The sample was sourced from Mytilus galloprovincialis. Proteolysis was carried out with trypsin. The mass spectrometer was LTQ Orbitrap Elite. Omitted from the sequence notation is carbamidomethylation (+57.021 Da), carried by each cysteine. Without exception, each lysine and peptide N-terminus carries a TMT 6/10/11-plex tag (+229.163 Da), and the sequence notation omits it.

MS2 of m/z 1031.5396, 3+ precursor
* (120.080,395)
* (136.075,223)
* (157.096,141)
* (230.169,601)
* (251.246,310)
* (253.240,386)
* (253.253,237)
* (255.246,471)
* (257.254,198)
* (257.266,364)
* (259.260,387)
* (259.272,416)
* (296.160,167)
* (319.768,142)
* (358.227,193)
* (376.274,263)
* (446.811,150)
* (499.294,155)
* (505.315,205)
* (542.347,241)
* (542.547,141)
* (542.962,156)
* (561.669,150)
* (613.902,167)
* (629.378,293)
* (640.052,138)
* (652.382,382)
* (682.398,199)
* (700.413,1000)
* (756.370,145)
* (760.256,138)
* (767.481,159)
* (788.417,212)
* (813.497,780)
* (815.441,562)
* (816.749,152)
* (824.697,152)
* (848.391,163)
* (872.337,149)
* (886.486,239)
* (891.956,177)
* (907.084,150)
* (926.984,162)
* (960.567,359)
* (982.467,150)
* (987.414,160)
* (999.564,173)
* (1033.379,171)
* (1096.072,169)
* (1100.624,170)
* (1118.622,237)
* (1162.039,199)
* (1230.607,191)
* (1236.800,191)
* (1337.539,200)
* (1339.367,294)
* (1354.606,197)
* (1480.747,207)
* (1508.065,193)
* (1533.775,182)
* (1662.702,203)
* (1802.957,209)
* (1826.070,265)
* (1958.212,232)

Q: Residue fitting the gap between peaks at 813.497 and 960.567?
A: Observed difference: 147.070. Matching residue: phenylalanine (F). Residue mass: 147.068.

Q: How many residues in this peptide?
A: Residue count: 24.

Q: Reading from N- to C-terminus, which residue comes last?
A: The residue is lysine (K).

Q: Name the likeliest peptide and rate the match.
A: QIASALFASPPTSTYEEALAYFEK (prob. 99%)

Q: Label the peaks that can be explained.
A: 120.080 (Imm-F) | 136.075 (Imm-Y) | 230.169 (whole tag) | 296.160 (int PPT) | 358.227 (b1) | 376.274 (y1) | 505.315 (y2) | 542.347 (b3) | 629.378 (b4) | 652.382 (y3) | 682.398 (b5-H2O) | 700.413 (b5) | 813.497 (b6) | 815.441 (y4) | 886.486 (y5) | 960.567 (b7) | 999.564 (y6) | 1100.624 (b9-H2O) | 1118.622 (b9)

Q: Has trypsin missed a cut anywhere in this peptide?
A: None.

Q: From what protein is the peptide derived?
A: Regulator of microtubule dynamics protein 1 (MGAL_10B019726, A0A8B6DZL5), residues 214 to 237; number of other genes with the same peptide: 1.

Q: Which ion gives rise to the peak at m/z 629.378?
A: mz=629.378; ion=b4; description=the first 4 residues (QIAS), charge 1+